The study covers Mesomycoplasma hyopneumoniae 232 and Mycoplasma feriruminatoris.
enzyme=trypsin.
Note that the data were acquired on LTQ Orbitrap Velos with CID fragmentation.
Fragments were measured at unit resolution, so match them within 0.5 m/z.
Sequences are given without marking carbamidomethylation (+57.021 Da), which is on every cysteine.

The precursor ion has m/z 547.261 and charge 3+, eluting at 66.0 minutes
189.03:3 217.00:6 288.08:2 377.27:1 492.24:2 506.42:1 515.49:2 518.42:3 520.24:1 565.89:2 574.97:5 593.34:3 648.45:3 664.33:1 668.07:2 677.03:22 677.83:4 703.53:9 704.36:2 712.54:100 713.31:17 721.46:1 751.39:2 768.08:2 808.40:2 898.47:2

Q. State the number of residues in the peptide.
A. A total of 15 residues.

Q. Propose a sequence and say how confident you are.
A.
1. SEAGFLHFSATDTTR (prob. 99%)

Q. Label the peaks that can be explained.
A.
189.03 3 ?
217.00 6 b2
288.08 2 ?
377.27 1 y3
492.24 2 ?
506.42 1 ?
515.49 2 ?
518.42 3 ?
520.24 1 ?
565.89 2 ?
574.97 5 ?
593.34 3 y5
648.45 3 y11 2+
664.33 1 y6
668.07 2 y12-H2O 2+
677.03 22 y12 2+
677.83 4 ?
703.53 9 y13-H2O 2+
704.36 2 ?
712.54 100 y13 2+
713.31 17 ?
721.46 1 ?
751.39 2 y7
768.08 2 ?
808.40 2 ?
898.47 2 y8

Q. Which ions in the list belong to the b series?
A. b2.

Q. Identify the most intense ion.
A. m/z 712.54 corresponds to y13 2+, i.e. the last 13 residues (AGFLHFSATDTTR), charge 2+.

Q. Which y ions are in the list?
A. y3, y5, y6, y7, y8, y11, y12 and y13.

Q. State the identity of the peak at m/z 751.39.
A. m/z 751.39 is y7: the last 7 residues (SATDTTR), charge 1+.